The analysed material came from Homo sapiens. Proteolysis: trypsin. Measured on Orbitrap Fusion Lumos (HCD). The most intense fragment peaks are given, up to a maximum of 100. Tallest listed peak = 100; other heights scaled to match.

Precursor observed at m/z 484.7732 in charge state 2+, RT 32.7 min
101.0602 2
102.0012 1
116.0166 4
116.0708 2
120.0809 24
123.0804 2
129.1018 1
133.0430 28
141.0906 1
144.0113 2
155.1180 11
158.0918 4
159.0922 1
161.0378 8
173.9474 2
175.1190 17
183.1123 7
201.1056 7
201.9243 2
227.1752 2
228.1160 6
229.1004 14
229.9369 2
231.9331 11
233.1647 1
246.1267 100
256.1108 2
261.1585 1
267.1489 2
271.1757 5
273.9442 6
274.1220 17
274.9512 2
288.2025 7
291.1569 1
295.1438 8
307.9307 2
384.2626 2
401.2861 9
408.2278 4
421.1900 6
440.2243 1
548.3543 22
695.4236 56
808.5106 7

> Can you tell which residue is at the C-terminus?
Arginine (R).

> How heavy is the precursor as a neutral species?
The calculation (m/z − 1.00728) × 2 returns 967.532 Da.

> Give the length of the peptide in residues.
Its length is 7 residues.

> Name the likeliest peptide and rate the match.
1) C[Carbamidomethyl]LFFLLR	0.99

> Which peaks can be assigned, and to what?
a2 246.1267
y5 695.4236
a1 133.0430
immonium F 120.0809
y4 548.3543
y1 175.1190
b2 274.1220
y3 401.2861
int. FF 295.1438
y6 808.5106
y2 288.2025
b3 421.1900
y2-NH3 271.1757
int. LFF 408.2278
y1-NH3 158.0918
int. FF-CO 267.1489
int. LL 227.1752
b2-H2O 256.1108
y3-NH3 384.2626
int. LF-CO 233.1647
int. LF 261.1585